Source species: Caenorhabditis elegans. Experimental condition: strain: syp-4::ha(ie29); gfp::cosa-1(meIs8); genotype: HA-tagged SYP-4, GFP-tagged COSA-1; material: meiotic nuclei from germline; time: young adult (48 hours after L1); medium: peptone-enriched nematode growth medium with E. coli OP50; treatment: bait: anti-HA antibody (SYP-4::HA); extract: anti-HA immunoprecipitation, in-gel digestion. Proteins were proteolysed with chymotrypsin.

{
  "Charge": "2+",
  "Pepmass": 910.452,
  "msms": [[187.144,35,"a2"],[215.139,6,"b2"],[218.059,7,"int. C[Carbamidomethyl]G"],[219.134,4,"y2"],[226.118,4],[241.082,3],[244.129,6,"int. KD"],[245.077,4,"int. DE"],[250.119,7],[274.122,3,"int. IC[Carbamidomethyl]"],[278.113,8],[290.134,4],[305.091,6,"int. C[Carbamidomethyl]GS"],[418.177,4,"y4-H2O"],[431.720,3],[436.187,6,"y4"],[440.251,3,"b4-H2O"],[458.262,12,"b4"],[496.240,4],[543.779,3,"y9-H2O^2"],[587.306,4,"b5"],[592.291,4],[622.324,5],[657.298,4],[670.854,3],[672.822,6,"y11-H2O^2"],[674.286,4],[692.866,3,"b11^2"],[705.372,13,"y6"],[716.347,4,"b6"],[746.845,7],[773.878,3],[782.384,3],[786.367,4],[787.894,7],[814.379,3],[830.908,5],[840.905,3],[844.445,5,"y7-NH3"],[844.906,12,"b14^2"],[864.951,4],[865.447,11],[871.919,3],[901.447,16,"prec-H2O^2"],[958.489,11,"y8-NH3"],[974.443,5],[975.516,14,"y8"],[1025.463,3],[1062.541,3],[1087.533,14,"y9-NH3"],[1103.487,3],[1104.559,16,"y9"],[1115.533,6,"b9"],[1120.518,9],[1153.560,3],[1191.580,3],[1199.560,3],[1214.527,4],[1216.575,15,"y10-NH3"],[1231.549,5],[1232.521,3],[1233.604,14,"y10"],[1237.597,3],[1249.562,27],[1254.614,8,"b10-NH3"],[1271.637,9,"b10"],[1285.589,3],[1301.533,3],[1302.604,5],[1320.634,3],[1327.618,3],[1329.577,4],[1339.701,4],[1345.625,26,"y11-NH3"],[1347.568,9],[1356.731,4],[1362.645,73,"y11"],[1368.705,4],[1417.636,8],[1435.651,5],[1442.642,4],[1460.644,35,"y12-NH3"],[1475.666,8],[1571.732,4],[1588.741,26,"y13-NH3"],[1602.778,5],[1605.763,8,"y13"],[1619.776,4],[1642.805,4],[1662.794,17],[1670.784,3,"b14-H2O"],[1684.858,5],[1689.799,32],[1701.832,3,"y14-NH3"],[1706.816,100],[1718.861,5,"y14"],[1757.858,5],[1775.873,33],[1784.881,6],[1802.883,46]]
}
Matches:
1) TLKDEEENRRIC[Carbamidomethyl]GSL	0.99
PTMs: carbamidomethylation on C12
Explained intensity: 47%
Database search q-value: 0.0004
Cleavage: one end was not made by the enzyme